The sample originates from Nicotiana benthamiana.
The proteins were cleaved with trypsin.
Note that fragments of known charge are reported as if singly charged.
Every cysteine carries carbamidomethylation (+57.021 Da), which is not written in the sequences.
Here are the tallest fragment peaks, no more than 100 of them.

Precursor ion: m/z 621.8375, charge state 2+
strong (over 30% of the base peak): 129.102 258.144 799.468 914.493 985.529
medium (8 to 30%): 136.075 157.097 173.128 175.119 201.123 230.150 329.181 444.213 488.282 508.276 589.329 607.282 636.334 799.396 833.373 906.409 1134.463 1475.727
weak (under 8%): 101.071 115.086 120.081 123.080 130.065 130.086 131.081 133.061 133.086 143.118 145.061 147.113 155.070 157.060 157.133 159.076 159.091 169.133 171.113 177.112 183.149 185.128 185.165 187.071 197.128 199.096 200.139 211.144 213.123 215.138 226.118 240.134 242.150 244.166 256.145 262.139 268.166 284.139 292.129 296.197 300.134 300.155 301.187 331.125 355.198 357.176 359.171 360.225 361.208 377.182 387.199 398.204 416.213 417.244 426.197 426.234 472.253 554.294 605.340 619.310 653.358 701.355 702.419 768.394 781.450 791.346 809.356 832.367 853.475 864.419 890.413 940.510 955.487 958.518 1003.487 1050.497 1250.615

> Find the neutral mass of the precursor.
Result 1241.660 Da; calc: (m/z − 1.00728) × 2.

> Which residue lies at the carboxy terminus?
That is lysine (K).

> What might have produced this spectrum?
1. SGIADPITAGNVK (0.99)

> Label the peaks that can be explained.
y1 = 147.113, y3 = 360.225, y4 = 417.244, y5 = 488.282, y6 = 589.329, y7 = 702.419, y8 = 799.468, y9 = 914.493, y10 = 985.529, b2 = 145.061, b3 = 258.144, b4 = 329.181, y1-18 = 129.102, y1-17 = 130.086, y8-18 = 781.450, b3-18 = 240.134, b5-18 = 426.197, b7-18 = 636.334, a3 = 230.150, a4 = 301.187, internal GI-28 = 143.118, internal IA-28 = 157.133, internal AD-28 = 159.076, internal GI = 171.113, internal PI-28 = 183.149, internal IA = 185.128, internal AD = 187.071, internal IT-18 = 197.128, internal PI = 211.144, internal IT = 215.138, internal GIA = 242.150, internal IAD = 300.155, internal GIAD = 357.176, internal PITAGN = 554.294

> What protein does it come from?
SURP and G-patch domain-containing protein 1-like protein (LOC104210440, A0A1U7UY20, Nicotiana sylvestris), residues 376 to 388 (not unique: other genes encoding it, 2).

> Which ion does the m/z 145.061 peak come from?
Identity of m/z 145.061: b2 - the first 2 residues (SG), charge 1+.

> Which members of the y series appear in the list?
y1, y3, y4, y5, y6, y7, y8, y9 and y10.

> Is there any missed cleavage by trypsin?
Missed cleavages: none.